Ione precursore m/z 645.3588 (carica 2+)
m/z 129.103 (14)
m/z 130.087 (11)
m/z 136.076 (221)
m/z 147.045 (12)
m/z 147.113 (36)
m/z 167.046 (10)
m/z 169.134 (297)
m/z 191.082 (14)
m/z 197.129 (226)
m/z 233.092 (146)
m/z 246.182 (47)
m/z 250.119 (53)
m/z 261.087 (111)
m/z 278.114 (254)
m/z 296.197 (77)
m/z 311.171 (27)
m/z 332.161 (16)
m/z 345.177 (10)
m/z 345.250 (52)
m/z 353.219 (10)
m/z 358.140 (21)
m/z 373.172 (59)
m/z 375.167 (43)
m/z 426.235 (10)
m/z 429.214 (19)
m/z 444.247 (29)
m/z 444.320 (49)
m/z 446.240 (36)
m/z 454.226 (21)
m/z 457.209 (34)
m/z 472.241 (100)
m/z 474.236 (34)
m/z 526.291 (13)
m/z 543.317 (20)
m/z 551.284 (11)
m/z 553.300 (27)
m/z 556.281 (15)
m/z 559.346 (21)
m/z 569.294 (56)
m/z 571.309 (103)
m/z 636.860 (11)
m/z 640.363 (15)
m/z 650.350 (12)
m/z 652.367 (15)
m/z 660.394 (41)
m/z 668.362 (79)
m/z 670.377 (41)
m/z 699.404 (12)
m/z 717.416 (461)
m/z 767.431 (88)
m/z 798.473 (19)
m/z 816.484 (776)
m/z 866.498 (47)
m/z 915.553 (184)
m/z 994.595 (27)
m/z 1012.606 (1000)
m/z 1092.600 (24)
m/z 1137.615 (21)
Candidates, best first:
* YNPVVGTDVVVK, confident
Modified residues: none
Calculated monoisotopic mass: 1288.7027 Da
Stretches of unproven order: Y1-N2
Labelled peaks:
129.10	y1-H2O
130.09	y1-NH3
136.08	imm(Y)
147.11	y1
169.13	internal PV-CO
197.13	internal PV
246.18	y2
250.12	a2
261.09	b2-NH3
278.11	b2
296.20	internal PVV
311.17	internal NPV
345.25	y3
353.22	internal PVVG
358.14	b3-NH3
373.17	internal VGTD
375.17	b3
444.32	y4
446.24	a4
457.21	b4-NH3
474.24	b4
556.28	b5-NH3
559.35	y5
569.29	internal PVVGTD
660.39	y6
699.40	y7-H2O
717.42	y7
798.47	y8-H2O
816.48	y8
915.55	y9
994.60	y10-H2O
1012.61	y10

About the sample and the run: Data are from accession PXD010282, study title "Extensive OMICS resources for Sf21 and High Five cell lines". The study covers Spodoptera frugiperda and Trichoplusia ni. Sample details: strain: High Five; material: cells; extract: tryptic peptides, high pH reversed-phase prefractionated; method: MaxQuant Andromeda peak list, HCD FTMS. Digestion of the proteins employed trypsin. Where isotope peaks gave a fragment's charge, it was converted to its singly charged m/z.